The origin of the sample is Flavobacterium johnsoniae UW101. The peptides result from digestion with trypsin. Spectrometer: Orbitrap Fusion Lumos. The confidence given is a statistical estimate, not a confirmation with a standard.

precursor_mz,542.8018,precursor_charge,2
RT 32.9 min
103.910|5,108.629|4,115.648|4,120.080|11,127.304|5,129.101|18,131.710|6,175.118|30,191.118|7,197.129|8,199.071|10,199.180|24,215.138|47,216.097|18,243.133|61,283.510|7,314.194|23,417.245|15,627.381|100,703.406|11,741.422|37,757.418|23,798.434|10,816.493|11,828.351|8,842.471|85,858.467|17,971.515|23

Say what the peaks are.
y1 +R 175.12
y3 +LE 417.25
y5 +PL 627.38
y5 2+ 314.19
y6 +N 741.42
y7 +T 842.47
y8 +E 971.52
b2 +IE 243.13
a2 215.14
TN internal 216.10

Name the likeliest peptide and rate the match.
IETNPLLER
Probability correct: 0.99